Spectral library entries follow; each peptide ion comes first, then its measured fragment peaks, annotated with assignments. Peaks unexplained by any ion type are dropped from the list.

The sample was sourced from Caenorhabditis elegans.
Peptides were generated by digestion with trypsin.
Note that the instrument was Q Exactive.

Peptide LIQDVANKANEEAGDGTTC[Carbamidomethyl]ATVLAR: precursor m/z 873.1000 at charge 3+
> 199.18 654 a2
> 216.10 48 int. QD-CO
> 227.17 319 b2
> 242.15 121 int. IQ
> 244.09 323 int. QD
> 343.16 96 int. QDV
> 355.23 110 b3
> 359.24 433 y3
> 458.31 220 y4
> 470.26 137 b4
> 541.34 81 y5-H2O
> 559.35 386 y5
> 569.33 242 b5
> 598.82 87 b11++
> 630.40 584 y6
> 790.43 659 y7
> 891.47 999 y8
> 992.52 263 y9
> 1049.53 783 y10
> 1132.04 135 y22++
> 1164.56 228 y11
> 1187.55 342 y23-NH3++
> 1203.58 129 y12-H2O
> 1221.58 813 y12
> 1292.64 472 y13
> 1421.67 100 y14
Confidence: 99%